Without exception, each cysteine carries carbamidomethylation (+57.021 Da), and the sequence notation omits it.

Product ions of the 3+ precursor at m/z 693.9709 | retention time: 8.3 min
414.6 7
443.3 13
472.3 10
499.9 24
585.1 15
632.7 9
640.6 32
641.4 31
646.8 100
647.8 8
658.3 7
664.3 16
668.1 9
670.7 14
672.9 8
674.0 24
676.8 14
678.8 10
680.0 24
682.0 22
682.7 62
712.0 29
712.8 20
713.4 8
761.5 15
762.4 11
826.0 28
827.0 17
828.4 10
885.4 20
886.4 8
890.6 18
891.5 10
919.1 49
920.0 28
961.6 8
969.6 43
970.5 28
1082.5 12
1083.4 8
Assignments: y3 = 472.3, y4 = 585.1, y7 = 828.4, y7++ = 414.6, y8 = 885.4, y8++ = 443.3, y9++ = 499.9, y11++ = 632.7, y13++ = 712.0, y14++ = 761.5, y15++ = 826.0, y16++ = 890.6, y17++ = 919.1, y18++ = 969.6, b7 = 658.3, b11 = 1082.5, y8 isotope = 886.4, b11 isotope = 1083.4
Candidate: AATGEEVSAEDLGGADLHCR with a sodium ion in place of a proton (+21.982 Da) (unlocalised)
Reliability: probable, 90%
Protein match: Methylcrotonoyl-CoA carboxylase beta chain, mitochondrial (Mccc2, Q3ULD5)
Organism: Mus musculus
Precursor neutral mass: 2078.891 Da

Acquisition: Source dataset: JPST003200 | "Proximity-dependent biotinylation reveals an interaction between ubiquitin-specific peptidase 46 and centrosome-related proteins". organism=Mus musculus. For digestion, trypsin was used. The fragment scans are low resolution (about ±0.5 m/z).